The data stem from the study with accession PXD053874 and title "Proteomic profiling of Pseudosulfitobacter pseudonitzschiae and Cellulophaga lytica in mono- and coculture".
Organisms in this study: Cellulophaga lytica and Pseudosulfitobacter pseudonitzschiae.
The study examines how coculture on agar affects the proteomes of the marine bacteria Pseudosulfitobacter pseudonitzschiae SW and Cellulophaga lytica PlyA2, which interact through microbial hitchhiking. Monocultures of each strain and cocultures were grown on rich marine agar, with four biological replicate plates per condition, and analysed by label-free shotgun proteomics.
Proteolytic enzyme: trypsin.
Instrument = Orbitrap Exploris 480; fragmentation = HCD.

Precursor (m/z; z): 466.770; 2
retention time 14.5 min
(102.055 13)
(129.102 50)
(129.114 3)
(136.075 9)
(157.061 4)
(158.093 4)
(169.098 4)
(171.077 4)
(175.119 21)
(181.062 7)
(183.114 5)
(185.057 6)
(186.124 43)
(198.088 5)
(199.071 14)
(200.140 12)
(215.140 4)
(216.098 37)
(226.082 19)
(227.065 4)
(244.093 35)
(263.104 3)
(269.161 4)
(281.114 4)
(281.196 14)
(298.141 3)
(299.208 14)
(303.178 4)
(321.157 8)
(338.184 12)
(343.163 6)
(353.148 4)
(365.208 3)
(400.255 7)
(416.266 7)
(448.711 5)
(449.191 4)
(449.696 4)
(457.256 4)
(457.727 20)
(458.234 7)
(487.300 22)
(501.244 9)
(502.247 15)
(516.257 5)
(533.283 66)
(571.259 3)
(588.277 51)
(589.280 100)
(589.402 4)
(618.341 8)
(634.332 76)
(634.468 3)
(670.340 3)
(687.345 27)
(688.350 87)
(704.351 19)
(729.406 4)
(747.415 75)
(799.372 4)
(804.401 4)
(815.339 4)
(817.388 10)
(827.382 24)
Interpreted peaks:
129.11,Imm-R
158.09,y1-17
169.10,b2-17
175.12,y1
186.12,b2
281.20,b3-18
299.21,b3
365.21,y6-18^2
400.26,b4
516.26,y4-17
533.28,y4
634.33,y5
729.41,y6-18
747.42,y6
Peptide candidates: {"GKITPFNR": "high"}
Modified residues: none
Molecular formula: C42H69N13O11
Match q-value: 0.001